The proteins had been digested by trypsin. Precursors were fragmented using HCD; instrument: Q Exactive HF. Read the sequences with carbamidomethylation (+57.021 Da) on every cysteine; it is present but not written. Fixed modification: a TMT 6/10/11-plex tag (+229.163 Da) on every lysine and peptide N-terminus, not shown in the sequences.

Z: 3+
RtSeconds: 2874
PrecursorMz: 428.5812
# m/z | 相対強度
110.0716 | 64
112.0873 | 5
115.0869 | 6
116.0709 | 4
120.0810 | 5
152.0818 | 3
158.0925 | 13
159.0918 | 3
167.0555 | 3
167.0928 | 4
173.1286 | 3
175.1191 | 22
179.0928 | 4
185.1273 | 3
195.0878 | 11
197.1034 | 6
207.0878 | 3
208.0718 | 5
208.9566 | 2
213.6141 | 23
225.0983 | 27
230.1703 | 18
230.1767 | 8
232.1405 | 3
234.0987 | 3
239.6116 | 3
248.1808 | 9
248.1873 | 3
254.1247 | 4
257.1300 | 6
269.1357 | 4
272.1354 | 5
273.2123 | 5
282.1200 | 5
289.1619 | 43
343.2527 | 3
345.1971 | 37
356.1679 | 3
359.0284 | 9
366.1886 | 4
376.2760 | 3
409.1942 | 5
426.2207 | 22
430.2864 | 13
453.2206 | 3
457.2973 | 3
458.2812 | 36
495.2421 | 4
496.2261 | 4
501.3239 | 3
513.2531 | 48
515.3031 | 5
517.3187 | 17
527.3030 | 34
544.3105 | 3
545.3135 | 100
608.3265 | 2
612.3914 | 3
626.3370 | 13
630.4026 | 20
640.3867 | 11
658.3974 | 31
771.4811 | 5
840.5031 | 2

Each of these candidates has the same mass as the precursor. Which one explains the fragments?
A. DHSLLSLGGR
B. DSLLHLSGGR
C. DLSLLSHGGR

Option: C; peptide: DLSLLSHGGR. Matched b and y ions by option: 4 for A, 7 for B and 13 for C.

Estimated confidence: 99%
Labelled peaks: 545.3135 b(3)+; 110.0716 imm. H; 513.2531 y(5)+; 289.1619 y(3)+; 345.1971 b(1)+; 458.2812 b(2)+; 527.3030 b(3)-H2O+; 658.3974 b(4)+; 225.0983 SH internal; 213.6141 y(4)++; 426.2207 y(4)+; 175.1191 y(1)+; 630.4026 a(4)+; 230.1703 tag ion; 517.3187 a(3)+; 430.2864 a(2)+; 158.0925 y(1)-NH3+; 626.3370 y(6)+; 195.0878 HG internal; 640.3867 b(4)-H2O+; 257.1300 y(5)++; 197.1034 SH-CO internal; 409.1942 y(4)-NH3+; 272.1354 y(3)-NH3+; 112.0873 imm. R-NH3; 282.1200 SHG internal; 771.4811 b(5)+; 495.2421 y(5)-H2O+; 167.0928 HG-CO internal; 496.2261 y(5)-NH3+; 232.1405 y(2)+; 207.0878 SH-H2O internal; 840.5031 b(6)-H2O+; 608.3265 y(6)-H2O+